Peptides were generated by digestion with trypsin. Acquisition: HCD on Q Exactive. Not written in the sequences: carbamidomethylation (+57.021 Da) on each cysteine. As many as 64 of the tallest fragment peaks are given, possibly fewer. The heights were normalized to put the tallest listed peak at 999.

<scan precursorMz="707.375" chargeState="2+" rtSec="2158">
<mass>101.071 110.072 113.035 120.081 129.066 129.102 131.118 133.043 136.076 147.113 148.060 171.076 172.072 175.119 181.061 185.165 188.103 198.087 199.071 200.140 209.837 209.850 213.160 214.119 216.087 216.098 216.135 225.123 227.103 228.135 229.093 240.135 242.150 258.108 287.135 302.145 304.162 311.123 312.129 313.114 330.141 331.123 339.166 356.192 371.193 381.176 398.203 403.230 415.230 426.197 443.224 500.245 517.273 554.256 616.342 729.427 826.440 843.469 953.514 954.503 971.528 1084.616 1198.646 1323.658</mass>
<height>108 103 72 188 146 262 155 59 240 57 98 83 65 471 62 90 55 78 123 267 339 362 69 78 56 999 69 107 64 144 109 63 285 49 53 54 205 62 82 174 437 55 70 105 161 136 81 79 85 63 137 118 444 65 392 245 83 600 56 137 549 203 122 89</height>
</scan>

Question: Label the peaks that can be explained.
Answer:
| m/z | ion |
|---|---|
| 175.119 | y1+ +R |
| 304.162 | y2+ +E |
| 403.230 | y3+ +V |
| 517.273 | y4+ +N |
| 616.342 | y5+ +V |
| 729.427 | y6+ +L |
| 843.469 | y7+ +N |
| 971.528 | y8+ +Q |
| 1084.616 | y9+ +L |
| 1198.646 | y10+ +N |
| 216.098 | b2+ +TN |
| 330.141 | b3+ +N |
| 443.224 | b4+ +L |
| 287.135 | y2-NH3+ |
| 500.245 | y4-NH3+ |
| 826.440 | y7-NH3+ |
| 953.514 | y8-H2O+ |
| 954.503 | y8-NH3+ |
| 198.087 | b2-H2O+ |
| 199.071 | b2-NH3+ |
| 312.129 | b3-H2O+ |
| 313.114 | b3-NH3+ |
| 426.197 | b4-NH3+ |
| 554.256 | b5-NH3+ |
| 188.103 | a2+ |
| 302.145 | a3+ |
| 415.230 | a4+ |
| 185.165 | internal LV-CO |
| 200.140 | internal NL-CO |
| 213.160 | internal LV |
| 214.119 | internal VN |
| 228.135 | internal NL |
| 229.093 | internal NN |
| 242.150 | internal LQ |
| 356.192 | internal NLQ |
| 101.071 | Imm-Q |

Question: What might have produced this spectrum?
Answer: TNNLQNLVNVER, very high

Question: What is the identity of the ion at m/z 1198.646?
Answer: The ion at m/z 1198.646 is y10+, corresponding to the last 10 residues (NLQNLVNVER), charge 1+.

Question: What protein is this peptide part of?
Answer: Large ribosomal subunit protein eL22 (BOX15_Mlig028591g1, A0A267DIX7), residues 53 to 64; it is shared, with other genes numbering 1.

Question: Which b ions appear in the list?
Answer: b2, b3 and b4.